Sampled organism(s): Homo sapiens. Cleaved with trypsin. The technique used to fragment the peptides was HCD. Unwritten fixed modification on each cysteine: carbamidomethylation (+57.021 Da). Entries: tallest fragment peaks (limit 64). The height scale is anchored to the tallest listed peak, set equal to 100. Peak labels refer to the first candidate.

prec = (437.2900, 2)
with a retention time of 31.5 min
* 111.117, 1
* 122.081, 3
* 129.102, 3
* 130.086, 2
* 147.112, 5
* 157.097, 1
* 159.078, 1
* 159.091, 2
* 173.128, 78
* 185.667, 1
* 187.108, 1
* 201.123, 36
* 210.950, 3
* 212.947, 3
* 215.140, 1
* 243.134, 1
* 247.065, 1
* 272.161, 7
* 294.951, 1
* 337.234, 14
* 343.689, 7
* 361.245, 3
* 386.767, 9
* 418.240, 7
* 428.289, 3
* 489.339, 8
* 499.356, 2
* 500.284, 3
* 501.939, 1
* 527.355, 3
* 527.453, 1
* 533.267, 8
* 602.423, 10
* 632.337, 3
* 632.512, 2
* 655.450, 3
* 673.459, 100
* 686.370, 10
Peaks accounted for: 147.11 [y1 +K]; 361.25 [y3 +TL]; 489.34 [y4 +K]; 602.42 [y5 +I]; 673.46 [y6 +A]; 337.23 [y6++]; 386.77 [y7++ +V]; 201.12 [b2 +TV]; 272.16 [b3 +A]; 129.10 [y1-H2O]; 130.09 [y1-NH3]; 655.45 [y6-H2O]; 173.13 [a2]; 428.29 [prec-H2O++]; 215.14 [int(TL)]
Possible peptides:
1) TVAIKTLK - 99%
Molecular formula: C40H76N10O11
Calculated monoisotopic mass: 872.5695 Da
Precursor error: -4.6 ppm
Share of listed intensity explained: 81%
Bond coverage: 6 of 7
Source protein: Ephrin type-A receptor 1 (EPHA1, P21709)
Location: 652-659
Precursor neutral mass: 872.565 Da